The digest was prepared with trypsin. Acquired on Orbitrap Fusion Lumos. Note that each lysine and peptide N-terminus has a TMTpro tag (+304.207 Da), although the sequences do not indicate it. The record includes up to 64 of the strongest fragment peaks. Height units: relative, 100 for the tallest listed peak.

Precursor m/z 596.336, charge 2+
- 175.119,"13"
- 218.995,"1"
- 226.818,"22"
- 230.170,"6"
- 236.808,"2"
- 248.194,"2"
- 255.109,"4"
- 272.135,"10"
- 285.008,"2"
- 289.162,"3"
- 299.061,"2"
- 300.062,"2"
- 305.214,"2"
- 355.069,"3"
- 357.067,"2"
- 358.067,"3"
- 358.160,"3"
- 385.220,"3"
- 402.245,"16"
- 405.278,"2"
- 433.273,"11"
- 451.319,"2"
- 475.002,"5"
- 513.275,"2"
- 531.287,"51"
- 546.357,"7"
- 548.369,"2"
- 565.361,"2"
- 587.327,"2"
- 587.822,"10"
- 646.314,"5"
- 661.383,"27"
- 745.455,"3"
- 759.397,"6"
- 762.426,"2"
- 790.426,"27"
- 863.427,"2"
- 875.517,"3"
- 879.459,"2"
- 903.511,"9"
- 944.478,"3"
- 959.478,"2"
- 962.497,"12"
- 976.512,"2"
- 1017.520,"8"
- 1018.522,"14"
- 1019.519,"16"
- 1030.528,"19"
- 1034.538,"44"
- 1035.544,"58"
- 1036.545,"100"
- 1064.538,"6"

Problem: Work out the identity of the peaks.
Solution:
y1 +R 175.119
y2 +N 289.162
y3 +I 402.245
y4 +E 531.287
y5 +D 646.314
y6 +L 759.397
b1 +Q 433.273
b2 +L 546.357
b3 +D 661.383
b4 +E 790.426
b5 +I 903.511
y2-NH3 272.135
y3-NH3 385.220
y4-H2O 513.275
a1 405.278
a4 762.426
a5 875.517
prec-H2O++ 587.327
prec-NH3++ 587.822
int LDE 358.160
cleaved tag 305.214

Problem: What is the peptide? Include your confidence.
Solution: QLDEINR (prob. 0.99)

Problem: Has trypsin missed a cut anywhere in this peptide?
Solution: No, none.

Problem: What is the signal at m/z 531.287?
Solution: Identity of m/z 531.287: y4 - the last 4 residues (EINR), charge 1+.